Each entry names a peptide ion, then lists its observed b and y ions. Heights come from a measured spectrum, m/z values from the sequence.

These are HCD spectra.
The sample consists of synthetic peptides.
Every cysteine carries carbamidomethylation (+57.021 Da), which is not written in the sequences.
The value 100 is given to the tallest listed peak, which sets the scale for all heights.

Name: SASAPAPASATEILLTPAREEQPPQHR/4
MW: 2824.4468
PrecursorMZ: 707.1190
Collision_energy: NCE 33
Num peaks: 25
159.08 35 b2
175.12 26 y1
246.11 7 b3
317.15 23 b4
317.67 12 y5++
414.20 11 b5
448.90 6 y11+++
485.24 48 b6
582.29 6 b7
634.34 23 y5
653.33 8 b8
672.84 91 y11++
723.37 100 y12++
762.40 10 y6
779.91 99 y13++
781.08 21 y21+++
811.39 5 b10
836.45 76 y14++
892.99 17 y15++
957.51 19 y16++
1008.04 23 y17++
1043.56 12 y18++
1087.07 11 y19++
1122.59 10 y20++
1171.12 24 y21++

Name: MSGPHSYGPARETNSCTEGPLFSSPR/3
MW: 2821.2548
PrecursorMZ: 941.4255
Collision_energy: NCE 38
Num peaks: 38
175.12 19 y1
219.08 4 b2
272.17 35 y2
276.10 11 b3
297.16 2 y5++
359.20 16 y3
402.22 3 y7++
446.24 34 y4
510.21 27 b5
571.26 6 b11++
593.30 36 y5
597.24 20 b6
706.39 11 y6
726.33 6 y13++
743.33 10 b14++
760.31 8 b7
803.44 31 y7
817.33 9 b8
860.46 99 y8
866.86 3 b16++
919.43 5 y16++
985.42 5 b10
989.51 32 y9
1003.47 19 y18++
1010.42 12 b19++
1031.98 60 y19++
1090.55 25 y10
1113.52 54 y20++
1157.03 100 y21++
1225.56 25 y22++
1250.58 15 y11
1274.09 5 y23++
1302.60 5 y24++
1337.62 16 y12
1346.11 5 y25++
1451.66 9 y13
1552.71 6 y14
1681.75 7 y15

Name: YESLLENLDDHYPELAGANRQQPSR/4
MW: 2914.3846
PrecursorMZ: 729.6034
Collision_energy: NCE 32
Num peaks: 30
175.12 11 y1
244.13 3 y4++
293.11 47 b2
359.20 3 y3
380.15 18 b3
487.26 2 y4
507.27 4 y9++
542.78 6 y10++
575.29 6 y15+++
599.33 13 y11++
613.63 7 y16+++
615.32 2 y5
651.98 5 y17+++
663.85 6 y12++
689.67 6 y18+++
712.37 100 y13++
727.69 28 y19+++
770.70 33 y20+++
793.91 31 y14++
808.39 69 y21+++
846.09 13 y22+++
862.43 36 y15++
875.10 54 y23+++
918.11 7 y24+++
919.95 23 y16++
977.46 35 y17++
1034.00 15 y18++
1091.03 17 y19++
1155.55 15 y20++
1212.09 4 y21++

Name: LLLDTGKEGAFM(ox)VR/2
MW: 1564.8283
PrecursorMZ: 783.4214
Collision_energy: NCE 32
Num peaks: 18
175.12 33 y1
227.18 100 b2
274.19 8 y2
455.29 16 b4
505.76 13 y9++
556.28 43 y10++
613.80 22 y11++
639.33 22 y5
670.34 62 y12++
696.35 39 y6
726.88 29 y13++
825.39 46 y7
870.49 7 b8
953.49 15 y8
1010.51 32 y9
1111.56 25 y10
1226.58 37 y11
1339.67 23 y12

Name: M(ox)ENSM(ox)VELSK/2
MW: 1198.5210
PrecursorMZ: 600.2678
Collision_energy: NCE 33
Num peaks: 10
147.11 81 y1
234.14 100 y2
277.09 59 b2
347.23 60 y3
391.13 26 b3
476.27 53 y4
575.34 32 y5
722.38 21 y6
809.41 42 y7
923.45 64 y8

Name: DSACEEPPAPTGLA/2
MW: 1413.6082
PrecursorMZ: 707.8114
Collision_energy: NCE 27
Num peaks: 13
203.14 6 y2
260.16 2 y3
361.21 2 y4
434.13 6 b4
458.26 34 y5
563.18 9 b5
626.35 6 y7
692.22 20 b6
723.40 100 y8
789.27 2 b7
852.45 2 y9
957.36 18 b9
1212.48 7 b12

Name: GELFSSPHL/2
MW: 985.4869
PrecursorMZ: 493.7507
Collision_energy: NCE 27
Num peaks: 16
132.10 1 y1
187.07 59 b2
269.16 17 y2
300.16 37 b3
344.18 4 y6++
366.21 44 y3
400.72 9 y7++
428.20 1 b8++
447.22 3 b4
453.25 14 y4
465.24 1 y8++
534.26 1 b5
540.28 93 y5
621.29 1 b6
687.35 100 y6
800.43 39 y7

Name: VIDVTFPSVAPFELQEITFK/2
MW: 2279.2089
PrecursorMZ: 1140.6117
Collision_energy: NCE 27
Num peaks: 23
213.16 7 b2
294.18 3 y2
328.19 41 b3
395.23 9 y3
427.26 12 b4
508.31 4 y4
528.30 18 b5
637.36 4 y5
675.37 23 b6
765.41 4 y6
772.42 3 b7
803.43 15 y14++
859.46 4 b8
876.96 11 y15++
878.50 6 y7
958.52 4 b9
1154.61 3 y9
1251.66 36 y10
1322.70 42 y11
1421.77 5 y12
1508.80 8 y13
1605.85 100 y14
1752.92 9 y15

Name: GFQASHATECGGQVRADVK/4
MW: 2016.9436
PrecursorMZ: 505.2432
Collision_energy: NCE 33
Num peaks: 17
147.11 45 y1
205.10 16 b2
246.18 100 y2
333.16 2 b3
465.26 7 y9++
509.92 7 y14+++
538.93 2 y15+++
545.28 13 y10++
562.61 11 y16+++
588.35 2 y5
609.80 7 y11++
660.32 12 y12++
695.84 22 y13++
764.37 5 y14++
807.89 6 y15++
929.52 6 y9
1089.55 5 y10

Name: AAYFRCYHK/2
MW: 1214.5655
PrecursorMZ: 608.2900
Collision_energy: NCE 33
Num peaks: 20
143.08 27 b2
147.11 72 y1
284.17 46 y2
306.14 20 b3
385.18 2 b6++
447.24 6 y3
453.21 12 b4
455.72 6 y6++
535.24 41 b8++
537.25 42 y7++
572.77 23 y8++
607.27 9 y4
609.31 21 b5
763.37 16 y5
769.35 31 b6
910.44 28 y6
932.41 100 b7
1069.47 63 b8
1073.50 24 y7
1144.54 3 y8